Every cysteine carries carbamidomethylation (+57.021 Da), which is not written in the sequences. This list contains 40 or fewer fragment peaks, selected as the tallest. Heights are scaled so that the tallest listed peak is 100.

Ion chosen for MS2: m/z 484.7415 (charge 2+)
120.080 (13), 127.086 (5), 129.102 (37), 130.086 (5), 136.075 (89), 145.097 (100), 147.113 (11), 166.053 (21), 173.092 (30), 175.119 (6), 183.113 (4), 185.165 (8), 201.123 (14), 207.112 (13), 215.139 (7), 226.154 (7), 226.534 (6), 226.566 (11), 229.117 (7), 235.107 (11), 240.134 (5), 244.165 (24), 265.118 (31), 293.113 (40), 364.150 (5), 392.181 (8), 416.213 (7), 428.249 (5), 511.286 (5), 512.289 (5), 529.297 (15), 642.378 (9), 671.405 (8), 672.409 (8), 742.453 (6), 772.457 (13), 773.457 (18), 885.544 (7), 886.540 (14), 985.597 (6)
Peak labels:
166.05 y(1) +M[+15.9949]
265.12 y(2) +V
201.12 y(2)-64
120.08 F immonium
Peptide call: KLEFDAVM[+15.9949]
Estimated probability: 0.40
Observed mass: 967.468 Da

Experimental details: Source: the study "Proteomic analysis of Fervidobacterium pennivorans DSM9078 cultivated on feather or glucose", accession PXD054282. Sample from Fervidobacterium pennivorans DSM 9078. The sample: strain: DSM 9078; genome: CP003260. Digest: trypsin. Source instrument: Orbitrap Exploris 480.